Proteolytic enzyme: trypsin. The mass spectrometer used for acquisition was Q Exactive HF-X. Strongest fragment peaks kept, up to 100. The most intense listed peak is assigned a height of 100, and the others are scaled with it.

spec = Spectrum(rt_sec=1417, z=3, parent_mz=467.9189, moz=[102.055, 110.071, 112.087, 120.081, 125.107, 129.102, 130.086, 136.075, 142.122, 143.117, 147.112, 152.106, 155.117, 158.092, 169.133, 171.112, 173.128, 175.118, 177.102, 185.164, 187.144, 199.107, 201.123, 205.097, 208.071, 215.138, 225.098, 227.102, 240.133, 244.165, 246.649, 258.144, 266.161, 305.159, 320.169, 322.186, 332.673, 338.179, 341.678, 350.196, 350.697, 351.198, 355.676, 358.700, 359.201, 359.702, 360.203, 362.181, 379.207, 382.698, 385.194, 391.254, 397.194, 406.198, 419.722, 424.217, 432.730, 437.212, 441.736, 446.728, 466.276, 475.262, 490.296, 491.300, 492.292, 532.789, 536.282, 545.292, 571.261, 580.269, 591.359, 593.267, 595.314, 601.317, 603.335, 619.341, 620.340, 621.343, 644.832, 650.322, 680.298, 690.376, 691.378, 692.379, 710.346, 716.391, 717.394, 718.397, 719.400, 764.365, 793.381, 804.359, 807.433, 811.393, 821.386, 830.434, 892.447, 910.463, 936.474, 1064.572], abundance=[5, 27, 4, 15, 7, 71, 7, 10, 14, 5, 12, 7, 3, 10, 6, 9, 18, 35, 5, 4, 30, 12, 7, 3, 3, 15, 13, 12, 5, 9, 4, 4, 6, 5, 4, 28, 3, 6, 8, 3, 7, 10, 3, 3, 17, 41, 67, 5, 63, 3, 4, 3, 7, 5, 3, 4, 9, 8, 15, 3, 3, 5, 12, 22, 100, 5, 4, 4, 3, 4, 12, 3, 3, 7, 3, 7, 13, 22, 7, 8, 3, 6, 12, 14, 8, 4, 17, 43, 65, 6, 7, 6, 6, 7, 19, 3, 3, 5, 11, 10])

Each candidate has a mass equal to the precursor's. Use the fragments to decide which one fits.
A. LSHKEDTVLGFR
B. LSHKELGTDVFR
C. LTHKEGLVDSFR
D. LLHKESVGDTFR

A: LSHKEDTVLGFR. Per candidate, the matched b and y ions number 21 for A, 13 for B, 4 for C and 3 for D.

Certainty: very high, 99%
Ion assignments: {"492.292": "y4", "379.207": "y3", "175.118": "y1", "322.186": "y2", "110.071": "imm. H", "173.128": "a2", "120.081": "imm. F", "591.359": "y5", "936.474": "y8", "158.092": "y1-NH3", "1064.572": "y9", "710.346": "b6", "644.832": "y11++", "397.194": "b7-H2O++", "793.381": "b7-H2O", "811.393": "b7", "201.123": "b2", "601.317": "y10++", "807.433": "y7", "338.179": "b3", "305.159": "y2-NH3", "406.198": "b7++", "362.181": "y3-NH3", "475.262": "y4-NH3", "910.463": "b8", "102.055": "imm. E", "532.789": "y9++", "246.649": "y4++", "112.087": "imm. R-NH3", "320.169": "b3-H2O", "595.314": "b5", "892.447": "b8-H2O", "466.276": "b4", "355.676": "b6++", "446.728": "b8-H2O++"}